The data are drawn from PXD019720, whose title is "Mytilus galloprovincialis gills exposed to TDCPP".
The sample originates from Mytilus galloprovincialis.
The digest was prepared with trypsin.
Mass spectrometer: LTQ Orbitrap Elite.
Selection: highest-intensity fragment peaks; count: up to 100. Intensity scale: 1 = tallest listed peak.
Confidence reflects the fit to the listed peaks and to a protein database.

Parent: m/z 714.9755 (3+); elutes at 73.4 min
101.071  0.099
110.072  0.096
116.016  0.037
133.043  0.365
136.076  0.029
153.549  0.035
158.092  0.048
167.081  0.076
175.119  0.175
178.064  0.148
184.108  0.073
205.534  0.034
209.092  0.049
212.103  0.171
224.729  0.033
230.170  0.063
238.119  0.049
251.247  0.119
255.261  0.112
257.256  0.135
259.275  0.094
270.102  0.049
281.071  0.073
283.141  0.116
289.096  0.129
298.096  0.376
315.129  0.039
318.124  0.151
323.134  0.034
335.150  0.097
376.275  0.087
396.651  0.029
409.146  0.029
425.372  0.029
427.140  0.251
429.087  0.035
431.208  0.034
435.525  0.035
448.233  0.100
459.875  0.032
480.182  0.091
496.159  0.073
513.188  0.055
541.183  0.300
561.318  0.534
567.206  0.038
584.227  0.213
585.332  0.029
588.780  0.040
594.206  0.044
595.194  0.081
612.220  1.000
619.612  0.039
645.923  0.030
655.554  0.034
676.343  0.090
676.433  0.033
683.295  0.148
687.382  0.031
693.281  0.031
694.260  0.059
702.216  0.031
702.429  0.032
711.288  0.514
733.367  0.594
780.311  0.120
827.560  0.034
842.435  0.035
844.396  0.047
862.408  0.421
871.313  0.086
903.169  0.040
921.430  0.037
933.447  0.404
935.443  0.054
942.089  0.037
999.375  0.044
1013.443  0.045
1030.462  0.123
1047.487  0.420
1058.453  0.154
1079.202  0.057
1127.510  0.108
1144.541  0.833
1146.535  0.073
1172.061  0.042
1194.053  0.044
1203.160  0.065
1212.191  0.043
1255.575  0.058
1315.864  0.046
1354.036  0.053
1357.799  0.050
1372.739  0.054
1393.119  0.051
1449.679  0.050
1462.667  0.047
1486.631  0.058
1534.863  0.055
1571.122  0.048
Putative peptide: C[Carbamidomethyl]HENAVC[Carbamidomethyl]QPNAEGDLLC[Carbamidomethyl]R (prob. 99%)
Mods: carbamidomethylation on C1, carbamidomethylation on C7 and carbamidomethylation on C17; Molecular formula: C84H135N29O31S3; Precursor mass error: +0.3 ppm; Bond coverage: 16 of 17
Labelled peaks:
101.07 imm. Q
110.07 imm. H
133.04 a1+
158.09 y1-NH3+
175.12 y1+
184.11 PN-CO internal
212.10 PN internal
270.10 a2+
283.14 PNA internal
289.10 C[Carbamidomethyl]Q internal
298.10 b2+
315.13 ENA internal
318.12 y2-NH3+
335.15 y2+
427.14 b3+
431.21 y3-NH3+
448.23 y3+
513.19 a4+
541.18 b4+
561.32 y4+
584.23 a5+
594.21 b5-H2O+
595.19 b5-NH3+
612.22 b5+
676.34 y5+
683.30 a6+
693.28 b6-H2O+
694.26 b6-NH3+
711.29 b6+
733.37 y6+
844.40 y7-H2O+
862.41 y7+
871.31 b7+
933.45 y8+
999.38 b8+
1030.46 y9-NH3+
1047.49 y9+
1127.51 y10-NH3+
1144.54 y10+
1255.58 y11-NH3+